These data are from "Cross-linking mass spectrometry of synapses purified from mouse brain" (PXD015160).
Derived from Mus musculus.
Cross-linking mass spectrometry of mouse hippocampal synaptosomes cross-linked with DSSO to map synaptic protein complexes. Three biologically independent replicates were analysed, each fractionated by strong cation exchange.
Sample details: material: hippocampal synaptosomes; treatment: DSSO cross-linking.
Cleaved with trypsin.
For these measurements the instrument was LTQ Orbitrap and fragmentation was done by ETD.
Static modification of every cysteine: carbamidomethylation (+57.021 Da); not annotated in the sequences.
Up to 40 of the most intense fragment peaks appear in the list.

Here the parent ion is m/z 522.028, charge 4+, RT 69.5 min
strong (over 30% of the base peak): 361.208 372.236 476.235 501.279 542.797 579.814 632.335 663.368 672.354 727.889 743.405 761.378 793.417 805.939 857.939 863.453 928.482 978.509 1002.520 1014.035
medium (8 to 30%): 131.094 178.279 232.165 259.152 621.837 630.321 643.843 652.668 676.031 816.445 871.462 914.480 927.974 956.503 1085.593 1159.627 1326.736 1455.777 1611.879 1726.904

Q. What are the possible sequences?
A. LTEDREQIRQGLEELQK
Est. probability: 99%

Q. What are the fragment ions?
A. z1 = 131.094, c2 = 232.165, z2 = 259.152, c3 = 361.208, z3 = 372.236, c4 = 476.235, z4 = 501.279, z9^2+ = 542.797, c9^2+ = 579.814, z5 = 630.321, c5 = 632.335, c10^2+ = 643.843, z11^2+ = 663.368, c11^2+ = 672.354, z12^2+ = 727.889, z6 = 743.405, c6 = 761.378, c13^2+ = 793.417, z13^2+ = 805.939, y7 = 816.445, c14^2+ = 857.939, z14^2+ = 863.453, c15^2+ = 914.480, z15^2+ = 927.974, z8 = 928.482, c16^2+ = 978.509, c8 = 1002.520, z9+H = 1085.593, z11+H = 1326.736, z12+H = 1455.777, z13+H = 1611.879, z14+H = 1726.904

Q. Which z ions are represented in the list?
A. z1, z2, z3, z4, z5, z6, z8, z9, z11, z12, z13, z14 and z15.